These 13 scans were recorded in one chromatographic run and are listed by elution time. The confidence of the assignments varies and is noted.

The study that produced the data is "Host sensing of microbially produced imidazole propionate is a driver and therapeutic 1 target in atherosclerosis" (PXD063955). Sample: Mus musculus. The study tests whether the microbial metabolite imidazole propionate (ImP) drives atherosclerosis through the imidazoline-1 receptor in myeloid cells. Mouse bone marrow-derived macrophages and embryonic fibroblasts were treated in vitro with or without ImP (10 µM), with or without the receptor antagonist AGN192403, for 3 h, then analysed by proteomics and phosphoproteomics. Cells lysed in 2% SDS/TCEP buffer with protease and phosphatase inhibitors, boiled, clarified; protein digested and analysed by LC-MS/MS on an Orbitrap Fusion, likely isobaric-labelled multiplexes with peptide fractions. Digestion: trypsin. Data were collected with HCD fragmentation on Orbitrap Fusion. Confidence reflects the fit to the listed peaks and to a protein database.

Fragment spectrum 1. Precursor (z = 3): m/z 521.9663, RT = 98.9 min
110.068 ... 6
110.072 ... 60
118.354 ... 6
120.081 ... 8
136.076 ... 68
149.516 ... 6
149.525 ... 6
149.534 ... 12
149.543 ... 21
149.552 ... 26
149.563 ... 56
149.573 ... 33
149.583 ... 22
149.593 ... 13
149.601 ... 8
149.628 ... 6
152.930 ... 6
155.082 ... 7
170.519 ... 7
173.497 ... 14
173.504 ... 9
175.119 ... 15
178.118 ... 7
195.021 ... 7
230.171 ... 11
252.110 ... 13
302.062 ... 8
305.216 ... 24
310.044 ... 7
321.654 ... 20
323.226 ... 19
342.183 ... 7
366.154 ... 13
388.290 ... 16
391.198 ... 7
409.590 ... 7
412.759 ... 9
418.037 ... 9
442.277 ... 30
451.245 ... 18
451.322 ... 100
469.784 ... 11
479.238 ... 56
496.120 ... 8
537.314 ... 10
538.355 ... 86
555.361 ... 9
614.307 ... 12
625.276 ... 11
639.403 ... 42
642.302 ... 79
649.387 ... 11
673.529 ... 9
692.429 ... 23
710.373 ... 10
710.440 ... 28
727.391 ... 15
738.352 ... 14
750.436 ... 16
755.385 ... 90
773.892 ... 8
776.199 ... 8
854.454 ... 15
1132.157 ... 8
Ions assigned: 451.322 is y1 +K[+304.2071], 538.355 is y2 +S, 639.403 is y3 +T, 710.440 is y4 +A, 252.110 is b2 +HN, 366.154 is b3 +N, 479.238 is b4 +L, 642.302 is b5 +Y, 321.654 is b5²⁺, 755.385 is b6 +L, 854.454 is b7 +V, 692.429 is y4-H2O, 625.276 is b5-NH3, 451.245 is a4, 614.307 is a5, 727.391 is a6, 391.198 is NLY internal, 110.072 is Imm-H, 136.076 is Imm-Y, 305.216 is intact tag
Peptide call: HNNLYLVATSK[+304.2071] (99%)
Modifications: a TMTpro tag on K11
Bond coverage: 9 of 10
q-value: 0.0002

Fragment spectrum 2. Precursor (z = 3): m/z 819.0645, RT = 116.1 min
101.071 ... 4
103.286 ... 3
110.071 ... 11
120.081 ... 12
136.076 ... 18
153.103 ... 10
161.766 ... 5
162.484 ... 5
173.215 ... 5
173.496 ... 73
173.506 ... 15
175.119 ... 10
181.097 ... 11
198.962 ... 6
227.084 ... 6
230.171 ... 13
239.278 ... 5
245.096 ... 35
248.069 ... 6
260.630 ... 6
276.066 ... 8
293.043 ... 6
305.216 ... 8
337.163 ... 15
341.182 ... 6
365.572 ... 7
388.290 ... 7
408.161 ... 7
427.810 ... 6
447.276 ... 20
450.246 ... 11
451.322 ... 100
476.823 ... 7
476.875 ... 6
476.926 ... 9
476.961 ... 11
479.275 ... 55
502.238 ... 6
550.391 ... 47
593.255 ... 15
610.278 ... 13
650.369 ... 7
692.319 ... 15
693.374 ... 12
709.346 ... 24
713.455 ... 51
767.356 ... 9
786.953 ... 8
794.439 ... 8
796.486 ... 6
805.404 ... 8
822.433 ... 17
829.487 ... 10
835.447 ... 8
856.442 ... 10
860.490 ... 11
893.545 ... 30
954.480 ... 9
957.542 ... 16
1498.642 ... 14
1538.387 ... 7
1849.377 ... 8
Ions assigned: 451.322 is y1 +K[+304.2071], 550.391 is y2 +V, 713.455 is y3 +Y, 860.490 is y4 +M[+15.9949], 957.542 is y5 +P, 479.275 is y5²⁺, 337.163 is b3 +QAH, 450.246 is b4 +L, 610.278 is b5 +C[+57.0215], 709.346 is b6 +V, 822.433 is b7 +L, 1498.642 is b13, 796.486 is y4-CH4SO, 893.545 is y5-CH4SO, 447.276 is y5-CH4SO²⁺, 593.255 is b5-NH3, 692.319 is b6-NH3, 805.404 is b7-NH3, 101.071 is a1, 794.439 is a7, 245.096 is PM[+15.9949] internal, 248.069 is C[+57.0215]D-CO internal, 276.066 is C[+57.0215]D internal, 408.161 is PM[+15.9949]Y internal, 110.071 is Imm-H, 136.076 is Imm-Y, 305.216 is intact tag
Peptide call: QAHLC[+57.0215]VLASNC[+57.0215]DEPM[+15.9949]YVK[+304.2071] (99%)
Modifications: carbamidomethylation on C5, carbamidomethylation on C11, oxidation on M15 and a TMTpro tag on K18
Bond coverage: 10 of 17
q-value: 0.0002

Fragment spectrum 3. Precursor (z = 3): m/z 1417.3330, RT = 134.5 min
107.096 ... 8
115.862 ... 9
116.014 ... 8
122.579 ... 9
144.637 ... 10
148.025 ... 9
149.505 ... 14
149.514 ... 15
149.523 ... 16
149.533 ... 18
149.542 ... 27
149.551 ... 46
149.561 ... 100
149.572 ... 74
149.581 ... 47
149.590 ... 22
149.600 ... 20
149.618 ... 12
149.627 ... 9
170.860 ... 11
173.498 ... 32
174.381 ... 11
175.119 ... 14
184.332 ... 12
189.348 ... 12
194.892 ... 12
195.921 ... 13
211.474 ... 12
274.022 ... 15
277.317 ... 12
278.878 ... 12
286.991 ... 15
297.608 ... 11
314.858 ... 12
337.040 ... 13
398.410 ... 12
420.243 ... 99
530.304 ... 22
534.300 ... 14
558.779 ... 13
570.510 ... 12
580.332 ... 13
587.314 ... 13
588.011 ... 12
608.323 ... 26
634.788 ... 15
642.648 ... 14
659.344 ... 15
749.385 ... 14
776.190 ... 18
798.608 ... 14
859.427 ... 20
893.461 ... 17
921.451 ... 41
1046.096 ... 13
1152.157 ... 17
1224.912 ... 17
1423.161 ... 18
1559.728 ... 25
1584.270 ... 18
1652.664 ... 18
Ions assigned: 175.119 is y1 +R, 530.304 is y5, 659.344 is y6 +E, 859.427 is y8 +EA, 1423.161 is y24²⁺, 420.243 is b1 +[+304.2071]-N[+0.9840], 608.323 is b3 +ST, 921.451 is b6 +PSE, 1559.728 is b13, 580.332 is a3, 893.461 is a6
Peptide call: [+304.2071]-N[+0.9840]STPSEPDSGQGPPAEEEEGEEEAAK[+304.2071]EEAEAQGVR (90%)
Modifications: a TMTpro tag on the N-terminus, deamidation on N1 and a TMTpro tag on K26
Bond coverage: 9 of 34
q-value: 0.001

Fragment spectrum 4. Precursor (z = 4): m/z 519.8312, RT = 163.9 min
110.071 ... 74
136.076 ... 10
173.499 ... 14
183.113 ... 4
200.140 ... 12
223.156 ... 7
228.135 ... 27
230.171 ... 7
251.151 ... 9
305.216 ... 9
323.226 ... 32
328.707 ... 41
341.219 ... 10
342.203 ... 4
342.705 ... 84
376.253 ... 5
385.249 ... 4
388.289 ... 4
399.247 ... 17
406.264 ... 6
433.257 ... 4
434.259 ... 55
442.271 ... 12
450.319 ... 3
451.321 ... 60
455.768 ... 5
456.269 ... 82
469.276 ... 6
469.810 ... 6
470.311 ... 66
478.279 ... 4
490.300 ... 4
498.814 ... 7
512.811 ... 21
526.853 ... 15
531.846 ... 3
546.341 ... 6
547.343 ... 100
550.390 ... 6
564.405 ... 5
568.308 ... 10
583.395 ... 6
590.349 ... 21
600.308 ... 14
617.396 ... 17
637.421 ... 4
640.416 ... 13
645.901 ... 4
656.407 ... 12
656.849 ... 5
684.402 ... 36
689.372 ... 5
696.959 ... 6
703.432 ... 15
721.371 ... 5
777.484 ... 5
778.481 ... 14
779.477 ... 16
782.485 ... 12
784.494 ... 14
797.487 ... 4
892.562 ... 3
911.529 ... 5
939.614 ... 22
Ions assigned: 451.321 is y1 +K[+304.2071], 564.405 is y2 +I, 911.529 is b5, 456.269 is b5²⁺, 512.811 is b6²⁺ +I, 341.219 is NLI internal, 110.071 is Imm-H, 305.216 is intact tag
Peptide call: [+304.2071]-DQLLHILFNLIK[+304.2071] selected as M+1 (25%) / [+304.2071]-LEREK[+304.2071]TFIK[+304.2071] (10%) / something else (65%)
More than one sequence is compatible with the scan.

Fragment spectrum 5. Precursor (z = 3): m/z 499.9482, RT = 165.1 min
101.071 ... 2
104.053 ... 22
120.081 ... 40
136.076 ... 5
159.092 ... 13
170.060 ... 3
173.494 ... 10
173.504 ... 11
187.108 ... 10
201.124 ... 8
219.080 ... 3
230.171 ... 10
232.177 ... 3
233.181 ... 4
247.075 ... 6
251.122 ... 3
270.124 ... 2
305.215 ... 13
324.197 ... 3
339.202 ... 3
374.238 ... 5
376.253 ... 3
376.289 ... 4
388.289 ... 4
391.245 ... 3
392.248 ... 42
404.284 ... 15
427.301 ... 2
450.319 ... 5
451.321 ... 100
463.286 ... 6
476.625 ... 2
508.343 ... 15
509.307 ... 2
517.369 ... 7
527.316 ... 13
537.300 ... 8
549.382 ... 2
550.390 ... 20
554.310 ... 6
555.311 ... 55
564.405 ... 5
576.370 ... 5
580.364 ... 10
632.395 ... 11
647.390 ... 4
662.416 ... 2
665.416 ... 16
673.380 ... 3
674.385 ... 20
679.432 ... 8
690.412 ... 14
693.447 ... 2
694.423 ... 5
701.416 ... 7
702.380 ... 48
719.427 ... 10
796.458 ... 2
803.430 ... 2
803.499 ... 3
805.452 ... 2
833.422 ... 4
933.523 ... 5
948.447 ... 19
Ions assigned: 451.321 is y1 +K[+304.2071], 550.390 is y2 +V, 665.416 is y3 +D, 796.458 is y4 +M, 392.248 is b1 +[+304.2071]-S, 555.311 is b2 +Y, 702.380 is b3 +F, 833.422 is b4 +M, 948.447 is b5 +D, 537.300 is b2-H2O, 527.316 is a2, 674.385 is a3, 219.080 is MD-CO internal, 247.075 is MD internal, 104.053 is Imm-M, 120.081 is Imm-F, 136.076 is Imm-Y, 305.215 is intact tag
Peptide call: [+304.2071]-SYFMDVK[+304.2071] (99%)
Modifications: a TMTpro tag on the N-terminus and a TMTpro tag on K7
Bond coverage: 6 of 6
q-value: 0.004

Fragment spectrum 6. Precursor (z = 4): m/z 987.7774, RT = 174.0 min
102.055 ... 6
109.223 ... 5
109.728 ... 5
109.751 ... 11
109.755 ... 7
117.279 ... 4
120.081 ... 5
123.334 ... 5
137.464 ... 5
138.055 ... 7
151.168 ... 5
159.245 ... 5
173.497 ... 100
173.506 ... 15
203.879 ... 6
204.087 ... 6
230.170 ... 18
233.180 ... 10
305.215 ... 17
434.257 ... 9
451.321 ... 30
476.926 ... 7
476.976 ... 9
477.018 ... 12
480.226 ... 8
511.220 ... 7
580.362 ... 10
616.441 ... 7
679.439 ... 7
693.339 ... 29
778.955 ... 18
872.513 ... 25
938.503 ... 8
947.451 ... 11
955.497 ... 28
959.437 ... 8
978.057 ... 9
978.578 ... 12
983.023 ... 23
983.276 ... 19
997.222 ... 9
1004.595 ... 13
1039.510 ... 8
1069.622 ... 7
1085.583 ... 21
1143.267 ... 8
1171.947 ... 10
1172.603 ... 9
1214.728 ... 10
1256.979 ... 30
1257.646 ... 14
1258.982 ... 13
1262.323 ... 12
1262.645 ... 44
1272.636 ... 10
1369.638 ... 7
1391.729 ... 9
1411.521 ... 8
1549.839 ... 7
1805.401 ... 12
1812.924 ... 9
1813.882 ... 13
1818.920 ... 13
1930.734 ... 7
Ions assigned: 451.321 is y1 +K[+304.2071], 580.362 is y2 +E, 679.439 is y3 +V, 1004.595 is y6 +PVE, 1214.728 is y8 +PL, 778.955 is y11²⁺ +GER, 872.513 is y18³⁺, 1085.583 is y23³⁺, 1171.947 is y26³⁺ +SGD, 434.257 is b1 +[+304.2071]-E, 693.339 is b4 +SGD, 959.437 is b6 +HE, 480.226 is b6²⁺, 947.451 is b11²⁺, 1039.510 is b13²⁺ +IA, 983.023 is precursor-H2O⁴⁺, 983.276 is precursor-NH3⁴⁺, 102.055 is Imm-E, 305.215 is intact tag
Peptide call: [+304.2071]-ESGDHEEEDK[+304.2071]EIAALEGERPLPVEVEK[+304.2071] selected as M+1 (90%)
Modifications: a TMTpro tag on the N-terminus, a TMTpro tag on K10 and a TMTpro tag on K27
Bond coverage: 12 of 26
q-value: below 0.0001

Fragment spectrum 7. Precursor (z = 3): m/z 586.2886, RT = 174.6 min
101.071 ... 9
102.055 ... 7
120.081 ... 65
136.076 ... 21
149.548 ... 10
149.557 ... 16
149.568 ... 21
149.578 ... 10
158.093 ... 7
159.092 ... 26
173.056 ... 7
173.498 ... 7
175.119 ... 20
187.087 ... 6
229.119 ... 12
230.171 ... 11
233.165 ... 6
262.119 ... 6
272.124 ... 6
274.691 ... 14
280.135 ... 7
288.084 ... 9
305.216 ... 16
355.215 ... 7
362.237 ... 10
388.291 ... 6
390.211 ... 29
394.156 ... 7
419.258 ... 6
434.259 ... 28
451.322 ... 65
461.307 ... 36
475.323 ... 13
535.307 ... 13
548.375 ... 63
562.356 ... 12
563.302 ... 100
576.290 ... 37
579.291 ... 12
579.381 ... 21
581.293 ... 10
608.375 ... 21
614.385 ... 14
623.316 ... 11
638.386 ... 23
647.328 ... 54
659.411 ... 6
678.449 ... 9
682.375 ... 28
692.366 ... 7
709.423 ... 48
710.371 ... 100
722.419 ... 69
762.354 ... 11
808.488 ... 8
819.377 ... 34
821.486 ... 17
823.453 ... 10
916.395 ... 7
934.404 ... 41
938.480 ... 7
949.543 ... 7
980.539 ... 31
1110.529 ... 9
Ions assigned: 175.119 is y1 +R, 390.211 is y3 +TN, 576.290 is y4 +W, 647.328 is y5 +A, 762.354 is y6 +D, 819.377 is y7 +G, 934.404 is y8 +D, 434.259 is b1 +[+304.2071]-E, 563.302 is b2 +Q[+0.9840], 710.371 is b3 +F, 823.453 is b4 +L, 938.480 is b5 +D, 1110.529 is b7 +GD, 158.093 is y1-NH3, 280.135 is y4-NH3²⁺, 916.395 is y8-H2O, 692.366 is b3-H2O, 535.307 is a2, 682.375 is a3, 173.056 is DG internal, 229.119 is LD internal, 288.084 is DGD internal, 102.055 is Imm-E, 120.081 is Imm-F, 159.092 is Imm-W, 305.216 is intact tag
Peptide call: [+304.2071]-EQ[+0.9840]FLDGDAWTNR (99%)
Modifications: a TMTpro tag on the N-terminus and deamidation on Q2
Bond coverage: 10 of 11
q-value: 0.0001

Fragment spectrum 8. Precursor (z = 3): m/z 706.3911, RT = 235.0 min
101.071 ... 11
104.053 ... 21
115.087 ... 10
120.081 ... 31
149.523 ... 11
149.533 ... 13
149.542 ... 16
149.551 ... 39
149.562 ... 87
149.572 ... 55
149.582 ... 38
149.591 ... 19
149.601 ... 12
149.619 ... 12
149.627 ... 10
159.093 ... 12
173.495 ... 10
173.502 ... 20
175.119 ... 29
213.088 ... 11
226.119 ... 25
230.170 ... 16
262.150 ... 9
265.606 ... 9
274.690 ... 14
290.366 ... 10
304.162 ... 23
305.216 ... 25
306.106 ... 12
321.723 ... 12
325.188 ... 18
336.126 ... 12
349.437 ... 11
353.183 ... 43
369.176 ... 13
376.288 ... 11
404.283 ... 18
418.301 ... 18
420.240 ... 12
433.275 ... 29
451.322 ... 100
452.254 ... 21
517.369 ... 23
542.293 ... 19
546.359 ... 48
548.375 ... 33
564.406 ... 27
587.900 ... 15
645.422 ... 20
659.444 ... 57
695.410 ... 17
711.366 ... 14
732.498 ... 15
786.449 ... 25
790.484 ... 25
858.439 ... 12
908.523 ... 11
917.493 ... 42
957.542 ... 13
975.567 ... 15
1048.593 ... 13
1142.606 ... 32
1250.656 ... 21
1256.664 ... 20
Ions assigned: 175.119 is y1 +R, 304.162 is y2 +Q[+0.9840], 786.449 is y6, 917.493 is y7 +M, 1142.606 is y9 +PQ, 433.275 is b1 +[+304.2071]-Q, 546.359 is b2 +L, 659.444 is b3 +I, 790.484 is b4 +M, 975.567 is b6 +AN, 101.071 is Imm-Q, 104.053 is Imm-M, 305.216 is intact tag
Peptide call: [+304.2071]-QLIMANPQMQQLIQ[+0.9840]R (95%)
Modifications: a TMTpro tag on the N-terminus and deamidation on Q14
Bond coverage: 9 of 14
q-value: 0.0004

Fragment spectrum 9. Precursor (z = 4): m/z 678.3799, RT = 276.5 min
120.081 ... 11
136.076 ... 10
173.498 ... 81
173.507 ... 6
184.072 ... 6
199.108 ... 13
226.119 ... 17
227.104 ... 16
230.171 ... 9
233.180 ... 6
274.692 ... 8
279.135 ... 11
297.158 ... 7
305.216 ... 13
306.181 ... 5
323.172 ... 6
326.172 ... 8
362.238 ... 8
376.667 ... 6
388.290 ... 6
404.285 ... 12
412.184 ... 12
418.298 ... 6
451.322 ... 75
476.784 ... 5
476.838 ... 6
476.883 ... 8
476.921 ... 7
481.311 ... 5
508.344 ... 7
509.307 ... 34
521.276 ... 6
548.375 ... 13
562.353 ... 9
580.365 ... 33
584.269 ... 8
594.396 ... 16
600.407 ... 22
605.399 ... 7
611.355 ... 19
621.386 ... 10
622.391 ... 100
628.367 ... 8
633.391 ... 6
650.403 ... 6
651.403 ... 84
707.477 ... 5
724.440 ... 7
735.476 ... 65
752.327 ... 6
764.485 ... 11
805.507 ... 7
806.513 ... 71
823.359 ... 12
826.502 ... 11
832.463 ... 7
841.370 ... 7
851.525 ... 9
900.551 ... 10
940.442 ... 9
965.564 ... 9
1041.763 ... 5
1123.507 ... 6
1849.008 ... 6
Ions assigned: 451.322 is y1 +K[+304.2071], 611.355 is y2 +C[+57.0215], 306.181 is y2²⁺, 724.440 is y3 +I, 404.285 is b1 +[+304.2071]-V, 600.407 is b3 +PV, 826.502 is b5 +PE, 305.216 is intact tag
Peptide call: [+304.2071]-VPVPEVLLQSEGATSSSIC[+57.0215]K[+304.2071] selected as M+1 (80%) / something else (20%)

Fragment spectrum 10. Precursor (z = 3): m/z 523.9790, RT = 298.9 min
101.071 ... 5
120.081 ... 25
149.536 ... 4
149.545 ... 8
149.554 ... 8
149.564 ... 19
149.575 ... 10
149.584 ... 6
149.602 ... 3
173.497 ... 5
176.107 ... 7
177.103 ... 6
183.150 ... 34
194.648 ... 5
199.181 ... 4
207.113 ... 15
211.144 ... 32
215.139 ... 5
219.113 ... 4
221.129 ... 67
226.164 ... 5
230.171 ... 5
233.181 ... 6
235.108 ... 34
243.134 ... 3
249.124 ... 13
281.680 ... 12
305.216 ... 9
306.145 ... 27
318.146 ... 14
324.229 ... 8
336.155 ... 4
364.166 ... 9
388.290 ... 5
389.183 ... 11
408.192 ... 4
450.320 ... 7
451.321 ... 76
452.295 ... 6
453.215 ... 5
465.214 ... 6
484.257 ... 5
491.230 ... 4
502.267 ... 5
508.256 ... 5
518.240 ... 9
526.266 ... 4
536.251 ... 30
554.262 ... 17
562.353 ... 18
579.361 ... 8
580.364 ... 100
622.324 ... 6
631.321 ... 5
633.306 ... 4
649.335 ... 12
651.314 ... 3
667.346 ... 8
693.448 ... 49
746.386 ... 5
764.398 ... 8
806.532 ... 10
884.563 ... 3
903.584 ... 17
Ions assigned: 451.321 is y1 +K[+304.2071], 226.164 is y1²⁺, 580.364 is y2 +E, 693.448 is y3 +I, 806.532 is y4 +L, 903.584 is y5 +P, 452.295 is y5²⁺, 249.124 is b2 +TF, 336.155 is b3 +S, 554.262 is b5 +FA, 667.346 is b6 +I, 764.398 is b7 +P, 562.353 is y2-H2O, 281.680 is y2-H2O²⁺, 318.146 is b3-H2O, 465.214 is b4-H2O, 536.251 is b5-H2O, 649.335 is b6-H2O, 746.386 is b7-H2O, 221.129 is a2, 526.266 is a5, 183.150 is IP-CO internal, 207.113 is FS-CO internal, 211.144 is IP internal, 215.139 is IE-CO internal, 219.113 is FA internal, 235.108 is FS internal, 243.134 is IE internal, 306.145 is SFA internal, 324.229 is IPL internal, 453.215 is FSFA internal, 120.081 is Imm-F, 305.216 is intact tag
Peptide call: TFSFAIPLIEK[+304.2071] (99%)
Modifications: a TMTpro tag on K11
Bond coverage: 8 of 10
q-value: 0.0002

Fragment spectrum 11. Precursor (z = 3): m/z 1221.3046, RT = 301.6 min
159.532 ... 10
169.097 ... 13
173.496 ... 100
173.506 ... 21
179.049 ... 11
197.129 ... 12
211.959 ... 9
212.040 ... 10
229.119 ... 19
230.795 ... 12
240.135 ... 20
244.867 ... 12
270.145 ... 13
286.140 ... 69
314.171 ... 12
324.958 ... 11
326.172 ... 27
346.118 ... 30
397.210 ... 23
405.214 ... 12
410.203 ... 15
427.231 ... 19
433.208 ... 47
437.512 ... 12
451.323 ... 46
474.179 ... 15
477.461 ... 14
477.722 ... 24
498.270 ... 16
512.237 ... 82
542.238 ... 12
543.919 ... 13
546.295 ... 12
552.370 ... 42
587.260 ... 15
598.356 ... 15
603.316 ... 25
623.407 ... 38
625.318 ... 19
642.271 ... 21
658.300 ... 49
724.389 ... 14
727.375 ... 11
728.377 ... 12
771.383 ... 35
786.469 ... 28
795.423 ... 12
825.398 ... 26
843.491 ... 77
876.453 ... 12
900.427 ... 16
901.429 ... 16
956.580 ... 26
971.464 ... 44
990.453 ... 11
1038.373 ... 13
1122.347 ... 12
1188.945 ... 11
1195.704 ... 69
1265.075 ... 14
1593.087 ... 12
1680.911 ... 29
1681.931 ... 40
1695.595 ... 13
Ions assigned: 451.323 is y1 +K[+304.2071], 552.370 is y2 +T, 623.407 is y3 +A, 786.469 is y4 +Y, 843.491 is y5 +G, 956.580 is y6 +L, 1195.704 is y9 +PAA, 598.356 is y9²⁺, 1680.911 is y14, 346.118 is b3 +C[+57.0215]GQ, 474.179 is b4 +Q, 587.260 is b5 +L, 658.300 is b6 +A, 771.383 is b7 +I, 900.427 is b8 +E, 971.464 is b9 +A, 240.135 is PAA internal, 270.145 is ATP internal, 314.171 is AIE internal, 326.172 is PVE internal, 397.210 is EAPV internal, 405.214 is ALGY internal, 427.231 is GQQL internal, 512.237 is PVEAD internal, 625.318 is PVEADL internal, 901.429 is b8 M+1
Peptide call: C[+57.0215]GQQLAIEAPVEADLVSTVPESATPAALGYATK[+304.2071] (90%)
Modifications: carbamidomethylation on C1 and a TMTpro tag on K33
Bond coverage: 15 of 32
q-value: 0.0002

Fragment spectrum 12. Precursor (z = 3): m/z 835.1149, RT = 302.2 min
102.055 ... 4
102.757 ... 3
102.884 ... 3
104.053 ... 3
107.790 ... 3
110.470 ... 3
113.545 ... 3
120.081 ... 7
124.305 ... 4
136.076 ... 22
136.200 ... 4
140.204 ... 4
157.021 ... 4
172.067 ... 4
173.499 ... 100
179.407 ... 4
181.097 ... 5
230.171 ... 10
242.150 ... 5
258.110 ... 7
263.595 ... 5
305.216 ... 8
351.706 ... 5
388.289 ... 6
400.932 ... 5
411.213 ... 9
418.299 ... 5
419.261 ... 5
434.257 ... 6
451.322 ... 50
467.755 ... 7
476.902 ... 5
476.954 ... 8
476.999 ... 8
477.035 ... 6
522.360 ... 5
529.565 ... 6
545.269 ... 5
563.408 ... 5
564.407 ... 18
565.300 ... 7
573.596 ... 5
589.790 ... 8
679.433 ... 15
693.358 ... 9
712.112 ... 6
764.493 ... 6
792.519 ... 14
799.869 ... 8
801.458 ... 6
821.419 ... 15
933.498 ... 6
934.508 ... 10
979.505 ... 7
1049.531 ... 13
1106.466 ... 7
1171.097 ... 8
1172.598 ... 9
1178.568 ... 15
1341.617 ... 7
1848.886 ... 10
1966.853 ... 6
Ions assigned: 451.322 is y1 +K[+304.2071], 564.407 is y2 +I, 679.433 is y3 +D, 792.519 is y4 +L, 565.300 is b2 +[+304.2071]-MQ[+0.9840], 693.358 is b3 +Q, 821.419 is b4 +Q, 934.508 is b5 +L, 1049.531 is b6 +D, 1178.568 is b7 +E, 102.055 is Imm-E, 104.053 is Imm-M, 136.076 is Imm-Y, 305.216 is intact tag
Peptide call: [+304.2071]-MQ[+0.9840]QQLDEYQELLDIK[+304.2071] (95%)
Modifications: a TMTpro tag on the N-terminus, deamidation on Q2 and a TMTpro tag on K15
Bond coverage: 10 of 14
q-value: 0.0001

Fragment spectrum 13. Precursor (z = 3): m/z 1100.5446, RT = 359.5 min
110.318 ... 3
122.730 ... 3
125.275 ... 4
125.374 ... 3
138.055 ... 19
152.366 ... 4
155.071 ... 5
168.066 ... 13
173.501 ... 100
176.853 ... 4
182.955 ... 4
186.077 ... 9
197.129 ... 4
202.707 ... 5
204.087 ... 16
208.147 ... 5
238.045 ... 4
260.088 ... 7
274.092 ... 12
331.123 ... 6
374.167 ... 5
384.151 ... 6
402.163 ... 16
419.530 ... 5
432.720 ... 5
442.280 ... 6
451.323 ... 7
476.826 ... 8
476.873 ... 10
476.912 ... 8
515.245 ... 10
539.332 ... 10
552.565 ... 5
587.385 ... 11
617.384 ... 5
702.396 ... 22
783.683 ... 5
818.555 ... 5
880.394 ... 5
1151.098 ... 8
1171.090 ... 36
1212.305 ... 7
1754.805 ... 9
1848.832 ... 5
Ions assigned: 442.280 is y4, 539.332 is y5 +P, 702.396 is y6 +Y, 1754.805 is y15, 1171.090 is y18²⁺ +PGK[+304.2071], 260.088 is b3 +SGD, 331.123 is b4 +A, 402.163 is b5 +A, 515.245 is b6 +I, 384.151 is b5-H2O, 374.167 is a5, 587.385 is PGK[+304.2071] internal
Peptide call: SGDAAIVDMVPGK[+304.2071]PMC[+57.0215]VESFSDYPPLGR (90%)
Modifications: a TMTpro tag on K13 and carbamidomethylation on C16
Bond coverage: 9 of 27
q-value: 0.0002